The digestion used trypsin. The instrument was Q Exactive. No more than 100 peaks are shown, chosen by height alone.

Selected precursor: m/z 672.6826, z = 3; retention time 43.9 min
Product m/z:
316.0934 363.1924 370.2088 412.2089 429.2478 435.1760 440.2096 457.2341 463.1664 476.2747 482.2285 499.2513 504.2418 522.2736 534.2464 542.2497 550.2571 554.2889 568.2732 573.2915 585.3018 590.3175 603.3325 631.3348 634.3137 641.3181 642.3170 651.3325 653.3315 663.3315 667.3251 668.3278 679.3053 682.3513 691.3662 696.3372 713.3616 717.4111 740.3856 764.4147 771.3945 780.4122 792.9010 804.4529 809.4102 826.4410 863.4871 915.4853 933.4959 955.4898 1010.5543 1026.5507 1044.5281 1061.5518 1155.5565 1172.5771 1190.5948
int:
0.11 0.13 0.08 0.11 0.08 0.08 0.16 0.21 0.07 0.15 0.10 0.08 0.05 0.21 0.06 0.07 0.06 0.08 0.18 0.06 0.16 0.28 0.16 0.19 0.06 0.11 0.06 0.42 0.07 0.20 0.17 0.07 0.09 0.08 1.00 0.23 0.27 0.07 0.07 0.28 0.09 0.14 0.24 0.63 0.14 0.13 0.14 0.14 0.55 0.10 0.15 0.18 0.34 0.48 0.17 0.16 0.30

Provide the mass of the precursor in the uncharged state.
The calculation (m/z − 1.00728) × 3 returns 2015.026 Da.

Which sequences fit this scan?
ASANLQQLEQEITNLESK, 99%

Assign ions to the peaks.
363.1924 (y(3)) | 370.2088 (internal LQQ) | 476.2747 (y(4)) | 499.2513 (internal QQLE) | 522.2736 (y(9)-H2O^2) | 568.2732 (b(6)-NH3) | 573.2915 (y(5)-NH3) | 585.3018 (b(6)) | 590.3175 (y(5)) | 691.3662 (y(6)) | 696.3372 (b(7)-NH3) | 713.3616 (b(7)) | 771.3945 (y(13)-H2O^2) | 804.4529 (y(7)) | 826.4410 (b(8)) | 915.4853 (y(8)-H2O) | 933.4959 (y(8)) | 955.4898 (b(9)) | 1044.5281 (y(9)-NH3) | 1061.5518 (y(9)) | 1172.5771 (y(10)-H2O) | 1190.5948 (y(10))
Likely also present: QGM[+15.9949]FVIPFMTR (2+), giving 651.3325 (y(5)) | 764.4147 (y(6)) | 863.4871 (y(7)) | 1010.5543 (y(8))